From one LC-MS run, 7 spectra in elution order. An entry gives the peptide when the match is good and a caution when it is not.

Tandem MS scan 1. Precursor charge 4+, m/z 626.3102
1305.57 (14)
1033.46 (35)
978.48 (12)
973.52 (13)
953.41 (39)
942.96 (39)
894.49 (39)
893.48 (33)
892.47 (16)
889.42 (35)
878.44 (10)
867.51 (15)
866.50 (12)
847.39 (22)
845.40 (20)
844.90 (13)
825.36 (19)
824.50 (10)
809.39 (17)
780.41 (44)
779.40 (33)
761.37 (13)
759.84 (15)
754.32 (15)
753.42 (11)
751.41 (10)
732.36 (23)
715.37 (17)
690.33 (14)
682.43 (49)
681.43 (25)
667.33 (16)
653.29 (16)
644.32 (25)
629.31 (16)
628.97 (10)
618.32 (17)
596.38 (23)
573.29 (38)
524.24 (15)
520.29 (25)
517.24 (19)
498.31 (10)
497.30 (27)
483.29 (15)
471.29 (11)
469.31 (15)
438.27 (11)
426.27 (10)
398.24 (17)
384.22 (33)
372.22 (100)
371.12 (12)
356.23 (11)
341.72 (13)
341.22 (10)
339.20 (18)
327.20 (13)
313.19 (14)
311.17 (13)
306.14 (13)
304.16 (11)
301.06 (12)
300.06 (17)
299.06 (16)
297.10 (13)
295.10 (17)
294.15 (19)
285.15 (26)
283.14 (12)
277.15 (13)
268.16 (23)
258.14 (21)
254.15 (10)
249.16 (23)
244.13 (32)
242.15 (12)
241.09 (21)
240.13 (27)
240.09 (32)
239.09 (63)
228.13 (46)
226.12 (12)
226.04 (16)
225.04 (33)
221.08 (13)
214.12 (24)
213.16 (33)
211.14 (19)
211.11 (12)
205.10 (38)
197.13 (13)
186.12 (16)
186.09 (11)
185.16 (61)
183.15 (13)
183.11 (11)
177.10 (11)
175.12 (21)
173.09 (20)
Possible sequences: unidentified

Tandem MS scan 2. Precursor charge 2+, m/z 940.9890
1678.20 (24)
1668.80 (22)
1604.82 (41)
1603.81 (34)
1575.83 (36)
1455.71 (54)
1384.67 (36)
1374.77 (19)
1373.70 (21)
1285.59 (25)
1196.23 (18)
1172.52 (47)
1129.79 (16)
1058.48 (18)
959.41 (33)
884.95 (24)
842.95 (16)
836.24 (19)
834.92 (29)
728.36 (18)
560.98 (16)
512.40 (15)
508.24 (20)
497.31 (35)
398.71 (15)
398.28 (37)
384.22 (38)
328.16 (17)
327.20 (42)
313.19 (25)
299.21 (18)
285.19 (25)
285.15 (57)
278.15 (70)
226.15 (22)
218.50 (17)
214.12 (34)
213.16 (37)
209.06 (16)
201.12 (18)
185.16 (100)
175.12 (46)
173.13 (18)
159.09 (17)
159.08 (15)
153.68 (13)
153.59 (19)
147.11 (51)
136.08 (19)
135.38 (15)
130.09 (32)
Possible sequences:
1. IVGGVAVINVGAATETEMK with a sodium ion in place of a proton (+21.982 Da); the site is not settled (90%)
Organism: Nitrospira moscoviensis
Marked peaks:
| m/z | ion |
|---|---|
| 130.09 | y(1)-17 |
| 147.11 | y(1) |
| 185.16 | a(2) |
| 213.16 | b(2) |
| 214.12 | internal-NV |
| 278.15 | y(2) |
| 285.15 | internal-GGVA |
| 299.21 | a(4) |
| 313.19 | internal-VGGV |
| 327.20 | b(4) |
| 384.22 | internal-INVG |
| 497.31 | b(6) |
| 508.24 | y(4) |
| 728.36 | y(14)(2+) |
| 834.92 | y(17)(2+) |
| 959.41 | y(9) |
| 1058.48 | y(10) |
| 1172.52 | y(11) |
| 1285.59 | y(12) |
| 1384.67 | y(13) |
| 1455.71 | y(14) |
| 1575.83 | a(17) |
| 1603.81 | b(17) |
| 1604.82 | b(17) isotope |
| 1668.80 | y(17) |

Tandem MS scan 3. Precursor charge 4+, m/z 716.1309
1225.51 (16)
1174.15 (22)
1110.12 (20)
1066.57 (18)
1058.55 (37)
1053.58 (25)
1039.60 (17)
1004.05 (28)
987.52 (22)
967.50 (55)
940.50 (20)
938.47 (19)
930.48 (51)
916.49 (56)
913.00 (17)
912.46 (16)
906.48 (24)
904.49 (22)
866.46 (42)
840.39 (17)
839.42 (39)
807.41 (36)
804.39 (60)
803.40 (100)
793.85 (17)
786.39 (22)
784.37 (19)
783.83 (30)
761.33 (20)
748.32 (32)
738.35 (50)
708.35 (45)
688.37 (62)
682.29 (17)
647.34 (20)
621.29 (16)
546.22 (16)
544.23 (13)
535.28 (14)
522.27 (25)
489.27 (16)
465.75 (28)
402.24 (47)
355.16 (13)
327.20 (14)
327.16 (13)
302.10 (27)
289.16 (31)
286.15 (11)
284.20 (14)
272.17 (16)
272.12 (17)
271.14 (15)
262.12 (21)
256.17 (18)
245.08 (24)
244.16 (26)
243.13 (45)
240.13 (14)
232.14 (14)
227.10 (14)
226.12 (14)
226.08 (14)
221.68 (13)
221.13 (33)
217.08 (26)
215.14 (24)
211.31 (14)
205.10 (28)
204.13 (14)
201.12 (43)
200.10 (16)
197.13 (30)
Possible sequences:
1. VGDEIEIVGLRPTQ[Deamidated]STVVTGVEMFRK (65%)
2. VGDEIEIVGLRPTQSTVVTGVEMFRK picked at isotope +1 (5%)
3. VGDEIEIVGLR[Deamidated]PTQSTVVTGVEMFRK (5%)
Marked peaks for the leading candidate:
| m/z | ion |
|---|---|
| 272.12 | b(3) |
| 738.35 | b(7)-18 |
| 866.46 | y(7) |
| 912.46 | b(9) |
| 967.50 | y(8) |
| 1004.05 | y(18)(2+) |
| 1053.58 | y(19)(2+) |
| 1066.57 | y(9) |
| 1110.12 | y(20)(2+) |

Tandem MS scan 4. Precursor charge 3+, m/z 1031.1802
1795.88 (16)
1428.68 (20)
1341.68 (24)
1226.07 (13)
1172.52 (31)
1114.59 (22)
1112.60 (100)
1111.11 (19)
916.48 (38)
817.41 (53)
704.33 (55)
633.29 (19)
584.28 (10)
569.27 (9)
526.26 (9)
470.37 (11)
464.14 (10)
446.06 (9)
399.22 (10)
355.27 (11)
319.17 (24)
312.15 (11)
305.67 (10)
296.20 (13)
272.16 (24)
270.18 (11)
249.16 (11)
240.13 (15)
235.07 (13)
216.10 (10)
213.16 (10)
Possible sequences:
1. VIGIDLGTTNSC[Carbamidomethyl]VAIM[Oxidation]SGGDPVVIANAEGSR picked at isotope +2 (90%)
Explained intensity: 65%
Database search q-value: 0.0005
Organism: Nitrospira moscoviensis
Residues the ladder does not order: V1-I2, I4-S17, G18-D20, P21-V22, N26-E28, G29-R31
Marked peaks:
| m/z | ion |
|---|---|
| 213.16 | b(2) |
| 216.10 | y(4)-17(2+) |
| 235.07 | internal-M[Oxidation]S |
| 270.18 | b(3) |
| 272.16 | internal-LGT |
| 296.20 | internal-PVV |
| 312.15 | internal-DPV |
| 319.17 | y(3) |
| 399.22 | internal-IGID |
| 633.29 | y(6) |
| 704.33 | y(7) |
| 817.41 | y(8) |
| 916.48 | y(9) |
| 1112.60 | y(11) |
| 1341.68 | y(14) |

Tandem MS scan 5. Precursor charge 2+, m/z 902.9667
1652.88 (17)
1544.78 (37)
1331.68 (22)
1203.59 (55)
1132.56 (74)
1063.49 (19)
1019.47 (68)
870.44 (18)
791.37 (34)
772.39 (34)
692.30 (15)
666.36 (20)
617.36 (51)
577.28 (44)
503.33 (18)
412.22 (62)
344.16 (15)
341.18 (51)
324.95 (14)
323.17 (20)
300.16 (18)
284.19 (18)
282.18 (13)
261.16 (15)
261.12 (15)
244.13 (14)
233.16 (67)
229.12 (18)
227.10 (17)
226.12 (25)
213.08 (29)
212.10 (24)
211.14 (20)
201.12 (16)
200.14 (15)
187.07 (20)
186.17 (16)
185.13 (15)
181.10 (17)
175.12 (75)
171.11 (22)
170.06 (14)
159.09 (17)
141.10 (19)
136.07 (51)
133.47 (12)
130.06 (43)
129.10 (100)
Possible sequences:
1. FLPDKAIDLVDEAMAR picked at isotope +1 (99%)
Explained intensity: 44%
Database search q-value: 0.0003
Organism: Nitrospira moscoviensis
Residues the ladder does not order: F1-L2, P3-D4, D8-L9, E12-A15
Marked peaks:
| m/z | ion |
|---|---|
| 175.12 | y(1) |
| 233.16 | a(2) |
| 261.16 | b(2) |
| 341.18 | internal-PDK |
| 412.22 | internal-PDKA |
| 577.28 | y(5) |
| 666.36 | y(12)(2+) |
| 692.30 | y(6) |
| 772.39 | y(14)(2+) |
| 791.37 | y(7) |
| 1019.47 | y(9) |
| 1132.56 | y(10) |
| 1203.59 | y(11) |
| 1331.68 | y(12) |

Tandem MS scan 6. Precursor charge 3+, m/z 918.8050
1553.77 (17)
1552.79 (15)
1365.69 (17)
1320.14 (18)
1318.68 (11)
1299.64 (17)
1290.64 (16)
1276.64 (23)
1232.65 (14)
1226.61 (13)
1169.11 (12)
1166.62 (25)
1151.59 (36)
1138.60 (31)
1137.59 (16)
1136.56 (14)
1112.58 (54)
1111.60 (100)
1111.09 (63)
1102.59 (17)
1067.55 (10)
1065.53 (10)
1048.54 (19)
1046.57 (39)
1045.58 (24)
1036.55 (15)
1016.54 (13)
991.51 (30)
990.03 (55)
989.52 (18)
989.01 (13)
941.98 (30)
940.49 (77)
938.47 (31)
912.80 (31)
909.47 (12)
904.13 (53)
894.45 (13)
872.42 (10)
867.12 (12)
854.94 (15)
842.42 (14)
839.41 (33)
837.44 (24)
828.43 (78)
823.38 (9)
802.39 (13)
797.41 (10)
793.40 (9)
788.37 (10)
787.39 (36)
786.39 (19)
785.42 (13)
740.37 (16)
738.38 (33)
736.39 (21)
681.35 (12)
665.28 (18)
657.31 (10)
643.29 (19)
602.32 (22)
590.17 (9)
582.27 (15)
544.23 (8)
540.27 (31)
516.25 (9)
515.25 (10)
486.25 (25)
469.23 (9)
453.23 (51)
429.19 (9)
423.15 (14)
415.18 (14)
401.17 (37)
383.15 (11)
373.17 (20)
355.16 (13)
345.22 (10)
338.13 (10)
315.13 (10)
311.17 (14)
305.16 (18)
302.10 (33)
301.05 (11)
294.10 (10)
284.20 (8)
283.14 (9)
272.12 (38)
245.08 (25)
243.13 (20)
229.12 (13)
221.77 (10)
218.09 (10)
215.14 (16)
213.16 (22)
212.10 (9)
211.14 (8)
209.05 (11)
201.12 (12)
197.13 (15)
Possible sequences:
1. VGDEIEIVGLRPTQSTVVTGVEMFR with a sodium ion in place of a proton (+21.982 Da); the site is not settled (90%)
Organism: Nitrospira moscoviensis
Marked peaks:
| m/z | ion |
|---|---|
| 272.12 | b(3) |
| 305.16 | y(2)-17 |
| 423.15 | b(4) |
| 453.23 | y(3) |
| 582.27 | y(4) |
| 602.32 | b(11)(2+) |
| 665.28 | b(6) |
| 681.35 | y(5) |
| 828.43 | y(22)(3+) |
| 839.41 | y(7) |
| 912.80 | parent-18(3+) |
| 938.47 | y(8) |
| 989.01 | y(18)(2+) |
| 989.52 | y(18)(2+) isotope |
| 1036.55 | y(19)-18(2+) |
| 1045.58 | y(19)(2+) |
| 1138.60 | y(10) |
| 1151.59 | b(22)(2+) |
| 1166.62 | y(21)(2+) |
| 1290.64 | b(24)(2+) |
| 1299.64 | y(23)(2+) |

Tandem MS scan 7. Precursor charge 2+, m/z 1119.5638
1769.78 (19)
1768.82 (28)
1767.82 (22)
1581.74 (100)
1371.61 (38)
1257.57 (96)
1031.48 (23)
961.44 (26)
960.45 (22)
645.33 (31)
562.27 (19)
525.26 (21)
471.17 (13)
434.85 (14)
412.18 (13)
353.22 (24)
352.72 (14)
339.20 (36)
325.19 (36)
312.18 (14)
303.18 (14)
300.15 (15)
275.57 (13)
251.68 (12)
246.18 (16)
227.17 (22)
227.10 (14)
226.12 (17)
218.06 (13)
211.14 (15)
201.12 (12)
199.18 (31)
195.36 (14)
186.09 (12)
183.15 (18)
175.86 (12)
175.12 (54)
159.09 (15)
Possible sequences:
1. ILGSVGEPINPEAWEWFHR picked at isotope +1 (99%)
Explained intensity: 67%
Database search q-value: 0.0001
Organism: Nitrospira moscoviensis
Residues the ladder does not order: G3-V5, G6-E7, P8-I9, P11-E12, W14-E15, W16-F17
Marked peaks:
| m/z | ion |
|---|---|
| 159.09 | imm. W |
| 175.12 | y(1) |
| 183.15 | internal-PI-28 |
| 199.18 | a(2) |
| 211.14 | internal-PI |
| 227.10 | internal-EP |
| 227.17 | b(2) |
| 312.18 | y(2) |
| 325.19 | internal-PIN |
| 353.22 | b(4)-18 |
| 412.18 | internal-NPEA |
| 645.33 | y(4) |
| 960.45 | y(6) |
| 1031.48 | y(7) |
| 1257.57 | y(9) |
| 1371.61 | y(10) |
| 1581.74 | y(12) |
| 1767.82 | y(14) |
| 1768.82 | y(14) isotope |

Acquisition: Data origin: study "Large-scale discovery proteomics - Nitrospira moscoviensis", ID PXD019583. The sample derives from Nitrospira moscoviensis. Protein digestion was performed with trypsin. Analysis was carried out on Q Exactive.